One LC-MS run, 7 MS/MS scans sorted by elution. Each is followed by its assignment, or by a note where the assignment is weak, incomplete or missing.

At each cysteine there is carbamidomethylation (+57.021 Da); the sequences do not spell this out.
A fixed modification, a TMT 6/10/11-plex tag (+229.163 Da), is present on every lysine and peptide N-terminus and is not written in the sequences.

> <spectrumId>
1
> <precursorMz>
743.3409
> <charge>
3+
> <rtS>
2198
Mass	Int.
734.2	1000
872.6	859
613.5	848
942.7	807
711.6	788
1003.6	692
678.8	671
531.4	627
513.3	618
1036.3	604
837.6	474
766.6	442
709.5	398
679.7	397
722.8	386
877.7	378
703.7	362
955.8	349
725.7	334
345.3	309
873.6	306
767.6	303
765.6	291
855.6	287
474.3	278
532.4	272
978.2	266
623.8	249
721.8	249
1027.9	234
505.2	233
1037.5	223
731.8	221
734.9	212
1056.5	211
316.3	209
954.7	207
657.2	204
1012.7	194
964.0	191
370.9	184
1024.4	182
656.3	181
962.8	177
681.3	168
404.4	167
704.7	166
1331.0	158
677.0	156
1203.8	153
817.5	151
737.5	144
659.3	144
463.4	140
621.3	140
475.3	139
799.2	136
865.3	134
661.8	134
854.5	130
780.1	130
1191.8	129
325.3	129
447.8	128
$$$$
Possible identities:
  DEQGSAADSEDSPTIEAVR and a sodium ion in place of a proton (+21.982 Da), position not fixed by the fragments (40%)
Observed mass: 2227.001 Da
Matched peaks: y3+ or b1+ = 345.3; y7++ = 404.4; y8++ = 447.8; b2+ = 474.3; y9++ = 505.2; y11++ = 613.5; b4+ = 659.3; b12++ = 711.6; prec-H2O+++ = 737.5; b6+ = 817.5; y18++ or b16++ = 942.7; b17++ = 978.2; b8+ = 1003.6; b18++ = 1027.9

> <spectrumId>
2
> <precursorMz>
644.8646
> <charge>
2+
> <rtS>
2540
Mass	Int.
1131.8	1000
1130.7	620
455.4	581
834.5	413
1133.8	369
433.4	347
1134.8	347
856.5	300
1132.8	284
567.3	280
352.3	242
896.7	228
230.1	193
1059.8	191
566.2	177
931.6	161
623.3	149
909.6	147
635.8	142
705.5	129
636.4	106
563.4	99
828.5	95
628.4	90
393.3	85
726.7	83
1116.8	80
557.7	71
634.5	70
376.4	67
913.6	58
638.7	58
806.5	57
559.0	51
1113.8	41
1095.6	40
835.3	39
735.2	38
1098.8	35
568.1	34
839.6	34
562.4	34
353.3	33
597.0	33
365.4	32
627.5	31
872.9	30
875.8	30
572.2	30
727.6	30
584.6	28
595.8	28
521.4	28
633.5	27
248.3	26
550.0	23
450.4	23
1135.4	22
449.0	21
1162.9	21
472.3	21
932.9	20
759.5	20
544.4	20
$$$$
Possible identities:
  YGLAAEGK with a sodium ion in place of a proton (+21.982 Da) (unlocalised) (90%)
Observed mass: 1287.715 Da
Matched peaks: a1+ = 365.4; y1+ = 376.4; b1+ = 393.3; y2+ = 433.4; b2+ = 450.4; b3+ = 563.4; y3-NH3+ = 567.3; y3-NH3+ M+1 = 568.1; b4+ = 634.5; prec-H2O++ = 635.8; b5+ = 705.5; y5+ = 726.7; y5+ M+1 = 727.6; a6+ = 828.5; y6+ = 839.6; b6+ = 856.5; y7+ = 896.7; b7+ = 913.6

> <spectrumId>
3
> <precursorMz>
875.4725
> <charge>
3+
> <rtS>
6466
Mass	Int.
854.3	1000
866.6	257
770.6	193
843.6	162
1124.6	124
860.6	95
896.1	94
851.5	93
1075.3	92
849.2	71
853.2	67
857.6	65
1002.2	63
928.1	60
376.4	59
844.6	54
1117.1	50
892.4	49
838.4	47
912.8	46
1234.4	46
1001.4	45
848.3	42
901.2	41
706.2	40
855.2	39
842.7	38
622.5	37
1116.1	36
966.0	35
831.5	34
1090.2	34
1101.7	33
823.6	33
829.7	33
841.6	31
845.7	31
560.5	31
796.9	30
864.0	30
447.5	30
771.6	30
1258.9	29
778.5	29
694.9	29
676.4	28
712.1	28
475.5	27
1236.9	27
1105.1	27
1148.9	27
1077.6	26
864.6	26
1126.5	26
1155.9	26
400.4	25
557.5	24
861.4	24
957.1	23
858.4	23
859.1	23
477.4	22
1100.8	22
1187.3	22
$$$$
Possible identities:
  VAAENM[Oxidation]YGVGEPVQAAPIIAK and a sodium ion in place of a proton (+21.982 Da), position not fixed by the fragments (90%)
Observed mass: 2623.396 Da
Matched peaks: y1+ = 376.4; b2+ = 400.4; y2+ = 447.5; y3+ = 560.5; b4+ = 622.5; y12++ = 712.1; y5+ = 770.6; y5+ M+1 = 771.6; y6+ = 841.6; b6-NH3+ = 866.6; y7+ = 912.8; y17++ = 1002.2; y18++ = 1077.6; y20++ = 1148.9; y10+ = 1236.9

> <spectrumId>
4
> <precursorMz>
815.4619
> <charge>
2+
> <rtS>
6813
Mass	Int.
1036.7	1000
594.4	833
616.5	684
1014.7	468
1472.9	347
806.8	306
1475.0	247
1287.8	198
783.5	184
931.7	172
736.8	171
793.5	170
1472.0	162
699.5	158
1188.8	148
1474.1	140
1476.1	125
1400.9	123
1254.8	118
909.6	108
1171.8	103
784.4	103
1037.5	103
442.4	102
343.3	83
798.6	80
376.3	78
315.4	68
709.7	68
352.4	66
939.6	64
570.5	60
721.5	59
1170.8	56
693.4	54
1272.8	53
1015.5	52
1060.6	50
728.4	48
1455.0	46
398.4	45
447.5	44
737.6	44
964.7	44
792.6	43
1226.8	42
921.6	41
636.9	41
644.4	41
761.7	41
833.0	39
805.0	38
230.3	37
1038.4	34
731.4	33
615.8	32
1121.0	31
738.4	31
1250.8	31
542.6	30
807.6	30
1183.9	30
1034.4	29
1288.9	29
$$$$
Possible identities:
  LVQEVTDFAK with a sodium ion in place of a proton (+21.982 Da) (unlocalised) (90%)
Observed mass: 1628.909 Da
Matched peaks: a1+ = 315.4; b1+ = 343.3; y1+ = 376.3; b2+ = 442.4; y2+ = 447.5; b3+ = 570.5; y3+ = 594.4; y9++ = 644.4; a4+ = 693.4; b4+ = 721.5; y5-NH3+ = 793.5; prec-H2O++ = 806.8; y6+ = 909.6; b6+ = 921.6; b7+ = 1036.7; b7+ M+1 = 1037.5; y7+ = 1060.6; y8-NH3+ = 1171.8; b8+ = 1183.9; y8+ = 1188.8; a9+ = 1226.8; b9+ = 1254.8; y9+ = 1287.8; y9+ M+1 = 1288.9

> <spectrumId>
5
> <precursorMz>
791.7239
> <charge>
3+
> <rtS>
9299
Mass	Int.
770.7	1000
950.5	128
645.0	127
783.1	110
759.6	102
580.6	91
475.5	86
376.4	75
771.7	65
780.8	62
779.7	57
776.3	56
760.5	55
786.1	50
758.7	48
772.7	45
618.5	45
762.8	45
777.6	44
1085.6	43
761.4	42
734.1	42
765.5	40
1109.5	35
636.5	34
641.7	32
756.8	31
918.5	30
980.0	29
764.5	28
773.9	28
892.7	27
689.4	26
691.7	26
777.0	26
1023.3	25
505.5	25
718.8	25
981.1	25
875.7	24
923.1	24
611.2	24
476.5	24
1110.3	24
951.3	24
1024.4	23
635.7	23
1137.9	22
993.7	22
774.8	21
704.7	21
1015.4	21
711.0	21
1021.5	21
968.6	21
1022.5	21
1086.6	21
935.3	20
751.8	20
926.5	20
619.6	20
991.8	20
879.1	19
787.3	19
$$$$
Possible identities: no peptide assigned
Observed mass: 2372.150 Da

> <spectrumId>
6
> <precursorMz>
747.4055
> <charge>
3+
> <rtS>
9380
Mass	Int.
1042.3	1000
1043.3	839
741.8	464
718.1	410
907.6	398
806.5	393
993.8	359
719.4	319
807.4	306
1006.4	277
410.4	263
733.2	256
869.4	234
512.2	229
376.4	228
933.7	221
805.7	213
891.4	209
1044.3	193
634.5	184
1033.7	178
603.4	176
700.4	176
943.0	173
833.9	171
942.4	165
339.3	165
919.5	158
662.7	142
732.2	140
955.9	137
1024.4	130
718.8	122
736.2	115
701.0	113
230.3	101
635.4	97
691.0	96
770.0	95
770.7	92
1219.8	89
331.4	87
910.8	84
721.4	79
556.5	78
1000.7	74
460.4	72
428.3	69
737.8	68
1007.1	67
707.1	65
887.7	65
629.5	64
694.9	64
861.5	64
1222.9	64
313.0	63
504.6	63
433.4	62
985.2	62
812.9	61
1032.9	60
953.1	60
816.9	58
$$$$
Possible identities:
  TESGSDLVAEIANVVQK with a sodium ion in place of a proton (+21.982 Da) (unlocalised) (90%)
Observed mass: 2239.195 Da
Matched peaks: b1+ = 331.4; y1+ = 376.4; b2+ = 460.4; y2+ = 504.6; y3+ = 603.4; y11++ = 718.1; prec-H2O+++ = 741.8; b13++ = 770.0; b6+ = 806.5; y6+ = 887.7; y15++ = 891.4; b7+ = 919.5; y16++ = 955.9; y7+ = 1000.7; y9+ = 1222.9

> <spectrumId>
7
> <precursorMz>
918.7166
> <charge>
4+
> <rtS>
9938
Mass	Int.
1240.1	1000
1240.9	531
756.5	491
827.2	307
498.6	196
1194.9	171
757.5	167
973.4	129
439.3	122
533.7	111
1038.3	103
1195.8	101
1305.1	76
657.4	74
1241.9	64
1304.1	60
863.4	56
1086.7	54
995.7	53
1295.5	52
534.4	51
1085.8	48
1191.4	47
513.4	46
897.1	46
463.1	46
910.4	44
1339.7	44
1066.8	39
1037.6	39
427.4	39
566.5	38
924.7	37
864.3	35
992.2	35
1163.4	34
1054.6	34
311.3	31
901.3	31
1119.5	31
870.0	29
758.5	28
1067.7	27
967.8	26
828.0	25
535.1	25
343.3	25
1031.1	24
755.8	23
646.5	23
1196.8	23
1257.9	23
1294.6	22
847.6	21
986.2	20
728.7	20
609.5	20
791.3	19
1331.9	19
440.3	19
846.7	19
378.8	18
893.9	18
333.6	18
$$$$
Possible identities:
  LPGCVPAAAQPGSYPALSAQAAQEPAAFWGPLAR + a sodium ion in place of a proton (+21.982 Da) (site open) (40%)
Observed mass: 3670.837 Da
Matched peaks: b1+ = 343.3; y4-NH3+ = 439.3; b8++ = 498.6; y5+ = 513.4; b4+ = 657.4; b5+ = 756.5; b5+ M+1 = 757.5; y7+ = 846.7; y17++ = 897.1; b7+ = 924.7; b8+ = 995.7; y20++ = 1037.6; b9+ = 1066.8; y10+ = 1085.8; y23++ = 1191.4; b10+ = 1194.9; b10+ M+1 = 1195.8

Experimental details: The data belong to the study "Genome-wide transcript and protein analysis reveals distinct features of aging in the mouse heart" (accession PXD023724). The sample analysed here came from Mus musculus. Whole hearts lysed in SDS buffer, reduced/alkylated, methanol/chloroform precipitated, Lys-C/trypsin digested, TMT 10-plex labelled, basic reversed-phase fractionated into 24 fractions, LC-MS/MS on Orbitrap Fusion. Recorded for this sample: strain: Diversity Outbred; material: heart; mixed in run: 10 mice of ages 6, 12 and 18 months, both sexes. Proteolysis was carried out with trypsin. Acquisition details: instrument Orbitrap Fusion, fragmentation CID. The fragment scans are low resolution (about ±0.5 m/z).